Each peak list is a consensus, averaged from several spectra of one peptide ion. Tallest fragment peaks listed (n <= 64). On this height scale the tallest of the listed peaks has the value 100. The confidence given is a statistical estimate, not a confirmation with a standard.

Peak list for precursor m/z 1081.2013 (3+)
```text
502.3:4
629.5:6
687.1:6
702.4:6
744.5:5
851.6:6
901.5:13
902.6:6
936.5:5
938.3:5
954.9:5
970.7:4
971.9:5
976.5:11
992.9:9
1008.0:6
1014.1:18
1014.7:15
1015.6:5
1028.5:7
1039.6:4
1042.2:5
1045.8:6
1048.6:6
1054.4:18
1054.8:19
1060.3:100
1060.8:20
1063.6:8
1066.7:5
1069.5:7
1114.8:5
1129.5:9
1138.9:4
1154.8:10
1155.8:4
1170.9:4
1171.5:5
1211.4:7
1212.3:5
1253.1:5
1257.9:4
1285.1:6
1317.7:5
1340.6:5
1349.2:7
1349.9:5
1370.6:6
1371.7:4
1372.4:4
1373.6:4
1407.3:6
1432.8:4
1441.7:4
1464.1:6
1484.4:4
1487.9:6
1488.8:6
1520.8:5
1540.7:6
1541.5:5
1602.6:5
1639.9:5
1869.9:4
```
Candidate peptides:
- TTINDEM[Oxidation]LHDLAAVVDDDKDIAQSIINAGK - 0.99
Mods: oxidation on M7
Bond coverage: 20 of 29
Protein match: Nucleolar protein 56 (nop56, O94514)
Location: 223-252
Residues whose order the peaks leave open: N4-D5, E6-M7, H9-D10, A22-Q23, S24-I25, I26-N27, A28-K30
Matched peaks: y5 = 502.3; y12^2+ = 629.5; y7 = 702.4; y14^2+ = 744.5; y16^2+ = 851.6; y9 = 901.5; y9 isotope = 902.6; y18^2+ = 936.5; y19^2+ = 971.9; y27^3+ = 976.5; b18^2+ = 992.9; y28^3+ = 1014.1; y10 = 1014.7; y10 isotope = 1015.6; y20^2+ = 1028.5; b9-NH3 = 1054.4; y11 = 1129.5; y22^2+ = 1154.8; y23^2+ = 1211.4; y25^2+ = 1349.2; b13 = 1441.7; b27^2+ = 1484.4; y14 = 1487.9; y14 isotope = 1488.8; b14 = 1540.7; b14 isotope = 1541.5; b15 = 1639.9; b17 = 1869.9

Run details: The sample was taken from Schizosaccharomyces pombe. Fragmentation technique: CID. Fragment m/z values are accurate only to about 0.5.